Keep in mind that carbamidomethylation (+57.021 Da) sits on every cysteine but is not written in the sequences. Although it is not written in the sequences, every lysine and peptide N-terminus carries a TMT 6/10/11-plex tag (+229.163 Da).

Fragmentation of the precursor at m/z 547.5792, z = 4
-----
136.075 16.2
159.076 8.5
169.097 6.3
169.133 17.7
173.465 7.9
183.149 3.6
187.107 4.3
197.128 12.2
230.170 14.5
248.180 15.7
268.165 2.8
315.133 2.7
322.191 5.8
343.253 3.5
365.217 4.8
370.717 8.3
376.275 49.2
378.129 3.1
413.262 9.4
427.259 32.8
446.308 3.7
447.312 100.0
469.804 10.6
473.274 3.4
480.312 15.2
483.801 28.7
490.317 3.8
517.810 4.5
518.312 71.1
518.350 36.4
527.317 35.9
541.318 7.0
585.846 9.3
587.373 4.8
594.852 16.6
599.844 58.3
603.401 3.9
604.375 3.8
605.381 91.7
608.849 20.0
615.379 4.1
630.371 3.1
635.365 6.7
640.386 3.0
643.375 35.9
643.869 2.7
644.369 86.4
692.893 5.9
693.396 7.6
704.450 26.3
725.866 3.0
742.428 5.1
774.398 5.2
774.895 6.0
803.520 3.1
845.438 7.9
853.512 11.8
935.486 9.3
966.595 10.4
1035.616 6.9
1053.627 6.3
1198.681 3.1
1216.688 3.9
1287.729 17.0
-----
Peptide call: IHYPLISYAPVVSAAK
How sure: 99%
Formula: C99[13C]8H169N21[15N]2O25 | Monoisotopic mass: 2186.2869 Da | Error: +0.4 ppm | Matched intensity: 85% | Bond coverage: 15 of 15 | Organism: Chaetomium thermophilum | Order not fixed by the main ion series: none
Explained peaks: immonium Y = 136.075 | internal-SA = 159.076 | internal-AP = 169.097 | internal-PV-CO = 169.133 | internal-VS = 187.107 | internal-PV = 197.128 | whole tag = 230.170 | internal-APV = 268.165 | b3²⁺ = 322.191 | b1 = 343.253 | b4²⁺ = 370.717 | y1 = 376.275 | b5²⁺ = 427.259 | y2 = 447.312 | b2 = 480.312 | b6²⁺ = 483.801 | b7-H2O²⁺ = 518.312 | y3 = 518.350 | b7²⁺ = 527.317 | y4-H2O = 587.373 | b8-H2O²⁺ = 599.844 | y4 = 605.381 | b8²⁺ = 608.849 | a3 = 615.379 | b9-H2O²⁺ = 635.365 | b3 = 643.375 | b9²⁺ = 644.369 | b10²⁺ = 692.893 | b10²⁺ M+1 = 693.396 | y5 = 704.450 | b11²⁺ = 742.428 | y6 = 803.520 | b5 = 853.512 | b6 = 966.595 | b7-H2O = 1035.616 | b7 = 1053.627 | b8-H2O = 1198.681 | b8 = 1216.688 | b9 = 1287.729

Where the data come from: The sample originates from Thermochaetoides thermophila. Conditions of this sample: strain: CGMCC 3.17990; material: mycelium; medium: CCM medium; time: 3 days growth; temperature: 30, 50 and 55 °C mixed in one TMT set; fraction: 16. For digestion, trypsin was used. Spectra were recorded on Q Exactive Plus using HCD fragmentation.